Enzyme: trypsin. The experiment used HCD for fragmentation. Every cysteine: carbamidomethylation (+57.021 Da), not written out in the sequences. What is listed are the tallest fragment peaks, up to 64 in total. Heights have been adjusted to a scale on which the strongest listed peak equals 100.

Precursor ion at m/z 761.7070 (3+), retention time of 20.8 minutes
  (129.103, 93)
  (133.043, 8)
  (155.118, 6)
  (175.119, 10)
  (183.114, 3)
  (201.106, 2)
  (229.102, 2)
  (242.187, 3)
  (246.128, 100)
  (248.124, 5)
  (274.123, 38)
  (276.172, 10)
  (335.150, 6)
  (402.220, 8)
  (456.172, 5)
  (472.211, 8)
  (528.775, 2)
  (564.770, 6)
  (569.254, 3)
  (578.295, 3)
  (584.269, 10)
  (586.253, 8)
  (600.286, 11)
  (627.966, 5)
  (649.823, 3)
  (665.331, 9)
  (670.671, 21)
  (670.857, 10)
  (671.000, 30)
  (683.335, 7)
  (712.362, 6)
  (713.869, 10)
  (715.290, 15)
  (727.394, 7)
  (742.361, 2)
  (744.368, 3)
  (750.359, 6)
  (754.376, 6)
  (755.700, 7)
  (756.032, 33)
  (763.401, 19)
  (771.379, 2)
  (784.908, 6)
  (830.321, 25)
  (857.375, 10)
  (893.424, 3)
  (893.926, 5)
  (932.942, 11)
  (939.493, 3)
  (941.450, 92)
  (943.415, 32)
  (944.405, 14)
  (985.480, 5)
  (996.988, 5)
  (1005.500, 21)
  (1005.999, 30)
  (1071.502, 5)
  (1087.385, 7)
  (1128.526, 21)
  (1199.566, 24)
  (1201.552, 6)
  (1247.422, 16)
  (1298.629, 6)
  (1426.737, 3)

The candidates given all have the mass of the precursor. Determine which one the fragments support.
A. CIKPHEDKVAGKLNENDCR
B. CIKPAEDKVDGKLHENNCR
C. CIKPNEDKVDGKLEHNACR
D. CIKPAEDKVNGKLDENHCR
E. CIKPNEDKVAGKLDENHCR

(E)

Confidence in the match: 0.99
Fragment ions: {"175.119": "y1", "335.150": "y2", "472.211": "y3", "586.253": "y4", "715.290": "y5", "830.321": "y6", "943.415": "y7", "1071.502": "y8", "1128.526": "y9", "564.770": "y9++", "1199.566": "y10", "600.286": "y10++", "1298.629": "y11", "649.823": "y11++", "1426.737": "y12", "713.869": "y12++", "771.379": "y13++", "941.450": "y16++", "627.966": "y16+++", "1005.500": "y17++", "670.671": "y17+++", "274.123": "b2", "402.220": "b3", "742.361": "b6", "857.375": "b7", "985.480": "b8", "578.295": "b10++", "670.857": "b12++", "727.394": "b13++", "784.908": "b14++", "932.942": "y16-NH3++", "996.988": "y17-NH3++", "133.043": "a1", "246.128": "a2", "755.700": "parent-H2O+++", "756.032": "parent-NH3+++", "242.187": "int IK", "456.172": "int PNED", "584.269": "int PNEDK", "683.335": "int PNEDKV", "671.000": "y17+++ 13C", "1005.999": "y17++ 13C"}